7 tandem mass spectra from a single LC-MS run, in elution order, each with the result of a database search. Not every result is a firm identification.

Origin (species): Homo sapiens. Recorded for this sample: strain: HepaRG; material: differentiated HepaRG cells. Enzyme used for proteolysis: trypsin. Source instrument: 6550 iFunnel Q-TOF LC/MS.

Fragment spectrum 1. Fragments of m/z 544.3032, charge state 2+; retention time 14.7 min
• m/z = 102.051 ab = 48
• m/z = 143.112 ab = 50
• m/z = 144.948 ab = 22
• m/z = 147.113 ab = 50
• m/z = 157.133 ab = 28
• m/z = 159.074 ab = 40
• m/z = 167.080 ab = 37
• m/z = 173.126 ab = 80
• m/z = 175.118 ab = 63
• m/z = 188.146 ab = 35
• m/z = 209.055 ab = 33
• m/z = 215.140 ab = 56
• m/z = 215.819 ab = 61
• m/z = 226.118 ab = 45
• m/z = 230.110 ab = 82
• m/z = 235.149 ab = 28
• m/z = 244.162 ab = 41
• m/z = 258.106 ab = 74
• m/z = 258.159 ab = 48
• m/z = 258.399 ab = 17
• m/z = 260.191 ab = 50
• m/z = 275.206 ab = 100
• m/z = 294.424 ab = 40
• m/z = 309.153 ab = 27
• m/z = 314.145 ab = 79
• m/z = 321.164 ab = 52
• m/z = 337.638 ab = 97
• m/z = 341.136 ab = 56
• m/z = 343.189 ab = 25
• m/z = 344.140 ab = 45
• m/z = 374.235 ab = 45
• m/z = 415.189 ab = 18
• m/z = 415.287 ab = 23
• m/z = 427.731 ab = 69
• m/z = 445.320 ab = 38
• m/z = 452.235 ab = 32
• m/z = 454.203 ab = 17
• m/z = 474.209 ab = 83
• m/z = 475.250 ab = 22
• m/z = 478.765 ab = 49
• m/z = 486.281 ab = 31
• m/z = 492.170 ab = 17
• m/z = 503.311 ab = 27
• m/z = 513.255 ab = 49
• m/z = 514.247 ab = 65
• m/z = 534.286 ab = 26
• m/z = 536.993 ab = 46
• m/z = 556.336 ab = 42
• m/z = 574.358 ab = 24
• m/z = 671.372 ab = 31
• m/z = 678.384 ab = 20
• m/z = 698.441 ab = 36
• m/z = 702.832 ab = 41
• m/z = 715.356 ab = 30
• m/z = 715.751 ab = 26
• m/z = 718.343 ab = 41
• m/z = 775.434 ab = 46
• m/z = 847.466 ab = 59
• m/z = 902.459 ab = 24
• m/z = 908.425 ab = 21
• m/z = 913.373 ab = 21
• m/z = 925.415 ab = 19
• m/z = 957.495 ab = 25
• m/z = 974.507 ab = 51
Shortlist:
1. IDDVAALDKK, probability 99%
PTMs: none
Backbone bonds with an ion: 6 of 9
Residues the ladder does not order: V4-A5, L7-D8
Ions assigned: 147.11 -> y1, 275.21 -> y2, 503.31 -> y4, 574.36 -> y5, 974.51 -> y9, 344.14 -> b3, 514.25 -> b5, 486.28 -> y4-17, 556.34 -> y5-18, 957.50 -> y9-17, 478.77 -> y9-18^2

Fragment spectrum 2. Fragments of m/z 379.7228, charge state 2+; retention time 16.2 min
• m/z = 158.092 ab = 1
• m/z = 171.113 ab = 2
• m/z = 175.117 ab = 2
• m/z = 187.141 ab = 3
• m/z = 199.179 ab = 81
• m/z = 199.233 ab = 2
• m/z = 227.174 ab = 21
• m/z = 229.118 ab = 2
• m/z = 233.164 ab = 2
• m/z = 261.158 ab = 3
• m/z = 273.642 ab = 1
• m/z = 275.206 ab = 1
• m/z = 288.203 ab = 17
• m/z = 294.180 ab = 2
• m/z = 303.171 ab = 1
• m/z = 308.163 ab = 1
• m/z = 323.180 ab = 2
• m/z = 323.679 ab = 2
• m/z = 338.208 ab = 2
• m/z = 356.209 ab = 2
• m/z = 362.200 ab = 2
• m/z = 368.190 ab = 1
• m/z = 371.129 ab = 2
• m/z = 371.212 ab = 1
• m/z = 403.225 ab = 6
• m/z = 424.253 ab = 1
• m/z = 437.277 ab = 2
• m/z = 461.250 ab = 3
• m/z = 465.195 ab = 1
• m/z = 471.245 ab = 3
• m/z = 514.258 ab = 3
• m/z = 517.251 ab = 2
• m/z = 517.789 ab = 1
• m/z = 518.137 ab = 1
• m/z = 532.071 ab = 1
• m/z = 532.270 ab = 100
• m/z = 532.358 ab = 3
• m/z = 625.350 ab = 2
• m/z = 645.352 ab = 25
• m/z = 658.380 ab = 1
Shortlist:
1. LIPGSSGK, probability 50%
Ions assigned: 532.27 -> y6, 645.35 -> y7, 323.18 -> y7^2, 227.17 -> b2, 514.26 -> y6-18, 199.18 -> a2, 371.21 -> p-17^2

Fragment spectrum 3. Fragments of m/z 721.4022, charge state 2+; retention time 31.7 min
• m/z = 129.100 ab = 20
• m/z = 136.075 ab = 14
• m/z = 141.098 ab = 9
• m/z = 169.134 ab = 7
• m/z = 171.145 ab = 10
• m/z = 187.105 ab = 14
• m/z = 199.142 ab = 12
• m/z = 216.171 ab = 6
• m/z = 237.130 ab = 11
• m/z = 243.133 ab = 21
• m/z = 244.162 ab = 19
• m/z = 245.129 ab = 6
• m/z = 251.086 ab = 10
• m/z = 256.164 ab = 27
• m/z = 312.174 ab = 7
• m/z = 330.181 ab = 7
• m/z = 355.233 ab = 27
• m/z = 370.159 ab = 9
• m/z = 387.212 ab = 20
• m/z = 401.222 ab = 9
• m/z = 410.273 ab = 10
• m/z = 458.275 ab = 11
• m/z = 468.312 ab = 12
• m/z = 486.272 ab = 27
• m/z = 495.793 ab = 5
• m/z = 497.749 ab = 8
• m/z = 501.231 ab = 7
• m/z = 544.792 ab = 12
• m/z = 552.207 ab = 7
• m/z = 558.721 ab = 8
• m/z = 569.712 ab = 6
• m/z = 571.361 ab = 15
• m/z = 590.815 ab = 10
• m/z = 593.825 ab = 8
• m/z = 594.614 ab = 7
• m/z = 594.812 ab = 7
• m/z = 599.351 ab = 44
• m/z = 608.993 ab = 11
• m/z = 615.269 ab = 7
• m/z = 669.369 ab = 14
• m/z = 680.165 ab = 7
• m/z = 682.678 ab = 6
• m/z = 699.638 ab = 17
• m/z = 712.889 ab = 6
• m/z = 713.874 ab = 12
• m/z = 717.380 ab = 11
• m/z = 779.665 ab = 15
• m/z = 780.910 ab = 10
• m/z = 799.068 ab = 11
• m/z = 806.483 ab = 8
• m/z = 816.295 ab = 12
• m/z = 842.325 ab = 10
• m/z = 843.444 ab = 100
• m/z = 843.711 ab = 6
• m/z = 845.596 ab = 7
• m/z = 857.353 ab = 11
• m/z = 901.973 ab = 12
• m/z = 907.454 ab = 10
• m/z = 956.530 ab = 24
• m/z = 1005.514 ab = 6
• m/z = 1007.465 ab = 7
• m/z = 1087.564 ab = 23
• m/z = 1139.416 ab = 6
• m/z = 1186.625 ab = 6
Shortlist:
1. GVVVMIPSYALHR, probability 90%
PTMs: none
Backbone bonds with an ion: 5 of 12
Residues the ladder does not order: G1-V3, P7-L11, H12-R13
Ions assigned: 312.17 -> y2, 843.44 -> y7, 956.53 -> y8, 1087.56 -> y9, 1186.63 -> y10, 593.83 -> y10^2, 256.16 -> b3, 355.23 -> b4, 486.27 -> b5, 599.35 -> b6, 129.10 -> a2, 458.28 -> a5, 571.36 -> a6, 712.89 -> p-17^2, 330.18 -> internal VVM, 136.08 -> Imm-Y

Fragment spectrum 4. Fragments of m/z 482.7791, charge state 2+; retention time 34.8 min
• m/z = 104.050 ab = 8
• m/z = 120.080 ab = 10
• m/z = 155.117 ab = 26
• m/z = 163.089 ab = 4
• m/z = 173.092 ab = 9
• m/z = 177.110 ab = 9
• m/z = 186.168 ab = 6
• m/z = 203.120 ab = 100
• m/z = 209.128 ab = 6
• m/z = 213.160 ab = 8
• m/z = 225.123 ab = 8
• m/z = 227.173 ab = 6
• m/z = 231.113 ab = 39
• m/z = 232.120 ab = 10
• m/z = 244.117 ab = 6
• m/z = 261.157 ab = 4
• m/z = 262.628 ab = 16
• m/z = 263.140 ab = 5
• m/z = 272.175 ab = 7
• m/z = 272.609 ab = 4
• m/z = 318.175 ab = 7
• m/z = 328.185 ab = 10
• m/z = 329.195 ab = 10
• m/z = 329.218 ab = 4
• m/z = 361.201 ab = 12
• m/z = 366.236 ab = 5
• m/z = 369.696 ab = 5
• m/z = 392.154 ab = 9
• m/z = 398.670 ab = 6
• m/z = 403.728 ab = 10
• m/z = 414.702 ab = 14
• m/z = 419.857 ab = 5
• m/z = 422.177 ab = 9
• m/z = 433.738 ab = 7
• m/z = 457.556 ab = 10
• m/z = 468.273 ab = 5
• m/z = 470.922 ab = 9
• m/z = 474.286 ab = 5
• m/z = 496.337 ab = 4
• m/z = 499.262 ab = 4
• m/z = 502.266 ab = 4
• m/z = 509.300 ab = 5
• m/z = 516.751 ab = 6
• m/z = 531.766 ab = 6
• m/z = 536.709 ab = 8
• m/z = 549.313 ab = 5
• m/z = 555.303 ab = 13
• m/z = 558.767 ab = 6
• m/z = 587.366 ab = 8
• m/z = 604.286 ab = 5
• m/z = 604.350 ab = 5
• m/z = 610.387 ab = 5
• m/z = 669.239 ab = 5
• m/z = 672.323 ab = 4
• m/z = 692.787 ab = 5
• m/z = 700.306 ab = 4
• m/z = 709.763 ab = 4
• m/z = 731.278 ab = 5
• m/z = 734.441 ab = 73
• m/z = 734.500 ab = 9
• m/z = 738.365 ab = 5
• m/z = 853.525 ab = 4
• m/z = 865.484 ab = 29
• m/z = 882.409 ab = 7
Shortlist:
1. VMFLLVDK, probability 99%
PTMs: none
Backbone bonds with an ion: 5 of 7
Residues the ladder does not order: V6-K8
Ions assigned: 361.20 -> y3, 474.29 -> y4, 587.37 -> y5, 734.44 -> y6, 865.48 -> y7, 231.11 -> b2, 604.35 -> b5, 203.12 -> a2, 213.16 -> internal LV, 227.17 -> internal LL, 261.16 -> internal FL, 328.19 -> internal LVD, 104.05 -> Imm-M, 120.08 -> Imm-F

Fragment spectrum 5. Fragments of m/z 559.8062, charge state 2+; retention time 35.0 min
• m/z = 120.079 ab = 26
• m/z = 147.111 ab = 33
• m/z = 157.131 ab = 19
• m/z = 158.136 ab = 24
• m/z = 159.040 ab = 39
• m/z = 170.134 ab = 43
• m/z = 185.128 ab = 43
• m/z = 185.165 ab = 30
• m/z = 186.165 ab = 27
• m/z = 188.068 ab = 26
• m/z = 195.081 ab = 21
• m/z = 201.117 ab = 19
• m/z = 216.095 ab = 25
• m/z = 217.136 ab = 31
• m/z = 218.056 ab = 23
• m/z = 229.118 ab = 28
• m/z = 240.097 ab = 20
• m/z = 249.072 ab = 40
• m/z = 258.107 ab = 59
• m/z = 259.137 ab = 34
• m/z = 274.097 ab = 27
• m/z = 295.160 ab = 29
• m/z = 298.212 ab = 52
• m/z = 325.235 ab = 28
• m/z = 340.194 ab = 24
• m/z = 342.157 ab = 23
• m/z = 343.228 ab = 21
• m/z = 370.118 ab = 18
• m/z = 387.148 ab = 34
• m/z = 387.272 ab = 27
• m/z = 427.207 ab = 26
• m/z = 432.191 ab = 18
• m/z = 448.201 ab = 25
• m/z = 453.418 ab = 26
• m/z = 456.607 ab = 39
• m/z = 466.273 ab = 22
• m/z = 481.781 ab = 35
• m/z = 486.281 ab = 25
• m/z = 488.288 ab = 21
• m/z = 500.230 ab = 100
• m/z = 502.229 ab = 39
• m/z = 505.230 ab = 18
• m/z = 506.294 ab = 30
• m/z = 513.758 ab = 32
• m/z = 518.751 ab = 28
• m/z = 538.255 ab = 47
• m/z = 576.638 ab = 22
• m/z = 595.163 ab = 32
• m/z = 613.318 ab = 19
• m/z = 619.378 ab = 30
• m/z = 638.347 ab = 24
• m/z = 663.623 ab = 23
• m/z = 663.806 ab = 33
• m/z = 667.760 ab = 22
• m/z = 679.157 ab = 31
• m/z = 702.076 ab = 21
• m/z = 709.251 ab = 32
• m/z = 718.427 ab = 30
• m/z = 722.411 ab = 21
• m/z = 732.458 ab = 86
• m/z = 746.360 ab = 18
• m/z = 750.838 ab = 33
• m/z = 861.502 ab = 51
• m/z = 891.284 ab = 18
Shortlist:
1. EQELKSRTK, probability 80%
Ions assigned: 147.11 -> y1, 619.38 -> y5, 732.46 -> y6, 861.50 -> y7, 258.11 -> b2, 387.15 -> b3, 500.23 -> b4, 486.28 -> y8-18^2, 240.10 -> b2-18, 370.12 -> b3-17

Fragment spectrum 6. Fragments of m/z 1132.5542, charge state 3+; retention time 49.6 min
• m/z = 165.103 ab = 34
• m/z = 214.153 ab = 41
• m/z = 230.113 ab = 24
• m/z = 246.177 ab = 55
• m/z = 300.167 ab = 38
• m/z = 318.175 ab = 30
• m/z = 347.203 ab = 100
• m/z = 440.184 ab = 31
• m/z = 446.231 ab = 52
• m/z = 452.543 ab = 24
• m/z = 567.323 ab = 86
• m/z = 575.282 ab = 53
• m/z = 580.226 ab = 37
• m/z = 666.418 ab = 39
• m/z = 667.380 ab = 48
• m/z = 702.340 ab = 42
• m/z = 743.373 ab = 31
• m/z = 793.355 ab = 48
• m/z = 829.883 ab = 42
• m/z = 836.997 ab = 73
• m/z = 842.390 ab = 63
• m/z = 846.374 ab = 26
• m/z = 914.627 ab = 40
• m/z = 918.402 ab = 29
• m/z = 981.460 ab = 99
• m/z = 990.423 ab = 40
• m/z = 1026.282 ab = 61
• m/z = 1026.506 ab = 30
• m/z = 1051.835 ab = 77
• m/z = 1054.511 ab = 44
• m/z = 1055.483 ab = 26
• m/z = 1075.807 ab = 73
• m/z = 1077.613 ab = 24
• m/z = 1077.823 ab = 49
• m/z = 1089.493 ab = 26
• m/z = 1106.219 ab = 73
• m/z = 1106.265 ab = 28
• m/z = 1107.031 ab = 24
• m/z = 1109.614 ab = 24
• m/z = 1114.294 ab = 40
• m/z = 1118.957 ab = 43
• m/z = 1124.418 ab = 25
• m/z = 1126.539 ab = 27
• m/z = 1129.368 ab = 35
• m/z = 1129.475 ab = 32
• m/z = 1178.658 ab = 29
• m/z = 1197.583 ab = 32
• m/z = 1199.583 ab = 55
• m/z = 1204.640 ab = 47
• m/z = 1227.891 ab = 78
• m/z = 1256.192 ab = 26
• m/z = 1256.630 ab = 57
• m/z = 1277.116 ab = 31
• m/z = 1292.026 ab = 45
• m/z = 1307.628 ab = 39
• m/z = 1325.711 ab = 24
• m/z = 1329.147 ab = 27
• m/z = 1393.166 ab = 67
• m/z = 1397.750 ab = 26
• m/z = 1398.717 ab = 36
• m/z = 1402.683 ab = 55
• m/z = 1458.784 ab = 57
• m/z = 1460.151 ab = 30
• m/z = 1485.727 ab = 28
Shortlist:
1. LGFQEFYIQGGDWGSLIC[Carbamidomethyl]TNMAQLVPSHVK, probability 90%
PTMs: carbamidomethylation on C18
Backbone bonds with an ion: 9 of 29
Residues the ladder does not order: L1-F3, F6-I8, G11-N20, M21-V25, P26-H28, V29-K30
Ions assigned: 246.18 -> y2, 567.32 -> y5, 1109.61 -> y10, 1107.03 -> y20^2, 1199.58 -> y22^2, 318.18 -> b3, 446.23 -> b4, 575.28 -> b5, 1126.54 -> b9, 1329.15 -> y24-17^2, 1402.68 -> y25-17^2, 300.17 -> b3-18, 981.46 -> b8-17

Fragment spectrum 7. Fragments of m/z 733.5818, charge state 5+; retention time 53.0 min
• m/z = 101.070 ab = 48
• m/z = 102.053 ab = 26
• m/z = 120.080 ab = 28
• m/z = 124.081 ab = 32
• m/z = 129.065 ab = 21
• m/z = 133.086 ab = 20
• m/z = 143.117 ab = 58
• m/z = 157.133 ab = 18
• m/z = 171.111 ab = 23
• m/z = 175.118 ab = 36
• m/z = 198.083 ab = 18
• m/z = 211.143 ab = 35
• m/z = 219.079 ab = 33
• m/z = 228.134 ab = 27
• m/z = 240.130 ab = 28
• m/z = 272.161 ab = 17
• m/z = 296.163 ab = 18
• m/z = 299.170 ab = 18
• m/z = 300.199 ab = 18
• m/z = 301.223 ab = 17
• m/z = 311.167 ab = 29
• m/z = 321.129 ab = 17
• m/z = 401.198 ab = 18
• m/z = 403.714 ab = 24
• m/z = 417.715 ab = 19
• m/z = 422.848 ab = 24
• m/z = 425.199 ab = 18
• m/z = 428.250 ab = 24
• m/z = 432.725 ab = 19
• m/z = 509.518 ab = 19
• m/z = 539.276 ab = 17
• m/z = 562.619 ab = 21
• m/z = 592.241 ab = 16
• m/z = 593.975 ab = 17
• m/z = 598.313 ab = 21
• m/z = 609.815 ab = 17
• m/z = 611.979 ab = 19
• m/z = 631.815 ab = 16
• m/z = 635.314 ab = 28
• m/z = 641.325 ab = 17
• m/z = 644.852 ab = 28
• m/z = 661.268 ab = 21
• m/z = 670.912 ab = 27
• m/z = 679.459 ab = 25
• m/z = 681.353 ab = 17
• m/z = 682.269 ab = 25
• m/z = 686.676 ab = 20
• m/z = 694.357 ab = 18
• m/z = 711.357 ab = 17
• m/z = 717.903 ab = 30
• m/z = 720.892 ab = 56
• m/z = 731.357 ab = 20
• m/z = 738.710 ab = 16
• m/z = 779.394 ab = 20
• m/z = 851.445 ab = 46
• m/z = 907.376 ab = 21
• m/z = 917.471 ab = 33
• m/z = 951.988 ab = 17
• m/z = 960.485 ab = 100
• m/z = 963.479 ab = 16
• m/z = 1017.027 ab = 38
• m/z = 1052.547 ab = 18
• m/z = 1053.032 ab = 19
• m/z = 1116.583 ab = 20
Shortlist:
1. GIGTVTFEQSIEAVQAISMFNGQLLFDRPMHVK, probability 90%
PTMs: none
Backbone bonds with an ion: 9 of 32
Residues the ladder does not order: G1-I2, T4-V5, T6-V14, S18-M19, F20-N21, G22-K33
Ions assigned: 720.89 -> y12^2, 851.45 -> y14^2, 960.49 -> y16^2, 1017.03 -> y17^2, 1052.55 -> y18^2, 1116.58 -> y19^2, 171.11 -> b2, 228.13 -> b3, 428.25 -> b5, 432.73 -> y7-18^2, 143.12 -> a2, 272.16 -> internal IGT, 299.17 -> internal AVQ, 101.07 -> Imm-Q, 120.08 -> Imm-F